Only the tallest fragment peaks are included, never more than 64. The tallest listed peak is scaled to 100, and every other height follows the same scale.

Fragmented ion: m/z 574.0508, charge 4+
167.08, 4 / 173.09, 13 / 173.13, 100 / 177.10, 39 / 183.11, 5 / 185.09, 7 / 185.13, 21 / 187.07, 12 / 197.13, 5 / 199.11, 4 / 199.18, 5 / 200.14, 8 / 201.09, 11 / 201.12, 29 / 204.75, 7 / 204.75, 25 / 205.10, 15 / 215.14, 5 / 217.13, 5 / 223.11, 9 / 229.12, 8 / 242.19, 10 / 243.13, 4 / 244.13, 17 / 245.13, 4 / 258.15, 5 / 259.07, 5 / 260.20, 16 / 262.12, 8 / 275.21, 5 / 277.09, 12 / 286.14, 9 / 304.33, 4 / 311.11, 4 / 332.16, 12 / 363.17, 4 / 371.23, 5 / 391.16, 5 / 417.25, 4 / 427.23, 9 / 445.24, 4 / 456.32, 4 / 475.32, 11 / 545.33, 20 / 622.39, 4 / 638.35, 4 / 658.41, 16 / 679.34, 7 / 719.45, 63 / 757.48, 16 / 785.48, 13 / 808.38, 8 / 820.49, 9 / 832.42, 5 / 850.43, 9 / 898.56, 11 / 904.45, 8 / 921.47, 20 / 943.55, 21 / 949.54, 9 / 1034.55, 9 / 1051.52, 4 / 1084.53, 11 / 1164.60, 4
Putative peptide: IAEVEHLELYM(+15.99)ETPFSLKK
Chance of being right: 99%
Other candidates: none found
Modifications: oxidation on M11; Elemental formula: C105H165N23O32S; Precursor mass error: +1.3 ppm; Intensity explained: 23%; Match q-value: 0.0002; Observed mass: 2292.174 Da
Fragment matches: 275.21 y2, 475.32 y4, 622.39 y5, 719.45 y6, 820.49 y7, 949.54 y8, 185.13 b2, 679.34 b6, 921.47 b8, 1034.55 b9, 332.16 int(PFS), 445.24 int(PFSL)
Another precursor seems to contribute: GFGEVIGVEIK, charge 2, m/z 574.32; its peaks: 205.10 b2, 260.20 y2, 262.12 b3, 391.16 b4, 545.33 y5, 658.41 y6, 757.48 y7, 943.55 y9

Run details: The enzyme used for digestion was trypsin. Instrument for these spectra: Q Exactive.